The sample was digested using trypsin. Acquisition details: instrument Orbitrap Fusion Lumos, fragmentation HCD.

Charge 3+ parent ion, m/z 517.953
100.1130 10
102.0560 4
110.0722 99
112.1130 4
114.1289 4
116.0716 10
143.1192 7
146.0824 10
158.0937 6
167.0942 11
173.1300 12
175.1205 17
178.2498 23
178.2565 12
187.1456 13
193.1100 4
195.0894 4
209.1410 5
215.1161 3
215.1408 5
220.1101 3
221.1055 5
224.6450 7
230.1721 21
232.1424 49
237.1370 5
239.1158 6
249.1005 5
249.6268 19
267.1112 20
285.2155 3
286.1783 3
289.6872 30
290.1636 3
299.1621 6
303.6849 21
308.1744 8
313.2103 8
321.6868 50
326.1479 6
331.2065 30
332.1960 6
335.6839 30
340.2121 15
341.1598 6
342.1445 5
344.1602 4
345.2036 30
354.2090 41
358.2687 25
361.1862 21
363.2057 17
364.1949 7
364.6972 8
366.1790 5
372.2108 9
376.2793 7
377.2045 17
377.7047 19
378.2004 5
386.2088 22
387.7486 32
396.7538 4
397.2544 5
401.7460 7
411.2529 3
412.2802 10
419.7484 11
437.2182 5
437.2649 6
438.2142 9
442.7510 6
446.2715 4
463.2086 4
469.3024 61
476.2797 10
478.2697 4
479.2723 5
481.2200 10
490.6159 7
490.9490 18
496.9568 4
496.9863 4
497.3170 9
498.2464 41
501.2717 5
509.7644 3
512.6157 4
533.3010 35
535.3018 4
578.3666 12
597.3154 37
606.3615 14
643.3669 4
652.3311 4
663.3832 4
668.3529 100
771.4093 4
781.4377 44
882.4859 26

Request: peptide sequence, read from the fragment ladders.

At charge 3+, a precursor m/z of 517.953 gives a neutral mass of 1550.837 Da.

The y series is read from the C-terminus and starts from water plus a proton (19.018):
y1 175.1205: +156.1027 = R
y2 232.1424: +57.0219 = G
y3 361.1862: +129.0438 = E
y4 498.2464: +137.0602 = H
y5 597.3154: +99.0690 = V
y6 668.3529: +71.0375 = A
y7 781.4377: +113.0848 = L/I
y8 882.4859: +101.0482 = T
Intact peptide (MH+) less the final y ion: 669.36 = an unassigned stretch

b ions: N-terminus first, starting mass one proton (1.007):
b1 377.2045: +376.1972 = M(+15.99) with the terminal +229.16
b2 476.2797: +99.0752 = V
b3 533.3010: +57.0213 = G
b5 771.4093: +238.1083 = perhaps H + T (order unknown)

From b 533.3010, y 882.4859 and the neutral mass: 137.06 = H

The peptide comes out as (tmt)-M(ox)VGHTIAVHEGR, calculated mass 1550.819 Da. Note that the steps do not separate L from I.

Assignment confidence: 99%
Peak labels: y(1) at 175.1205 | y(2) at 232.1424 | y(3) at 361.1862 | y(4) at 498.2464 | y(4)^2+ at 249.6268 | y(5) at 597.3154 | y(5)^2+ at 299.1621 | y(6) at 668.3529 | y(7) at 781.4377 | y(8) at 882.4859 | b(1) at 377.2045 | b(2) at 476.2797 | b(3) at 533.3010 | b(4)^2+ at 335.6839 | b(5) at 771.4093 | b(5)^2+ at 386.2088 | b(6)^2+ at 442.7510 | b(7)^2+ at 478.2697 | y(1)-17 at 158.0937 | y(2)-17 at 215.1161 | y(3)-17 at 344.1602 | y(4)-17 at 481.2200 | y(9)-18^2+ at 501.2717 | b(2)-64 at 412.2802 | b(3)-64 at 469.3024 | b(4)-64 at 606.3615 | internal GH-28 at 167.0942 | internal TI-28 at 187.1456 | internal GH at 195.0894 | internal VH-28 at 209.1410 | internal TI at 215.1408 | internal HT-18 at 221.1055 | internal VH at 237.1370 | internal HT at 239.1158 | internal HE-18 at 249.1005 | internal HE at 267.1112 | internal TIA at 286.1783 | internal AVH at 308.1744 | internal VHE at 366.1790 | internal AVHE at 437.2182 | imm(E) at 102.0560 | imm(H) at 110.0722 | cleaved tag at 230.1721